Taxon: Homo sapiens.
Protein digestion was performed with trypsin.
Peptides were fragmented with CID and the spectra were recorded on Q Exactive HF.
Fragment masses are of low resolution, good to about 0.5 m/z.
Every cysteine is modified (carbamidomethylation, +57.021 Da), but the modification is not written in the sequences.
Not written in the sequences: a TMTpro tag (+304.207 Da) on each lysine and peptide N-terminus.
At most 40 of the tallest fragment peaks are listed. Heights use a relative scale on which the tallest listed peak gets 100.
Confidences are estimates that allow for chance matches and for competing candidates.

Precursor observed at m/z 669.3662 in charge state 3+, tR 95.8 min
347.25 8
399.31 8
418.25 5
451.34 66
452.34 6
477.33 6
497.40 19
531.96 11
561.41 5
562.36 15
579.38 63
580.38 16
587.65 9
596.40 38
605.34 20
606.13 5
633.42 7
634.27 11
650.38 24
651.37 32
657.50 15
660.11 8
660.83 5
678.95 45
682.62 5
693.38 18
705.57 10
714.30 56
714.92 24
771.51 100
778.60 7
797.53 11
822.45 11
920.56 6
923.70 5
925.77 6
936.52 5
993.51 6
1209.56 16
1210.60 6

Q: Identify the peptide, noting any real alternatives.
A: QFIENGSEFAQK, 99%

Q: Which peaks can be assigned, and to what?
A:
451.34	y1
579.38	y2
650.38	y3
797.53	y4
399.31	y4^2
657.50	y9^2
693.38	b3
347.25	b3^2
822.45	b4
936.52	b5
993.51	b6
497.40	b6^2
1209.56	b8
605.34	b8^2
678.95	b9^2
561.41	y2-H2O
633.42	y3-NH3
531.96	b7-H2O^2
596.40	b8-H2O^2
562.36	b2-H2O or y2-NH3
705.57	b10-H2O^2 or y10-NH3^2
714.30	b10^2 or y10^2
452.34	y1 isotope
1210.60	b8 isotope

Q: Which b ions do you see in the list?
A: b3, b4, b5, b6, b8 and b9.

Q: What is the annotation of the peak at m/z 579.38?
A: m/z 579.38 is labelled y2, which refers to the last 2 residues (QK), charge 1+.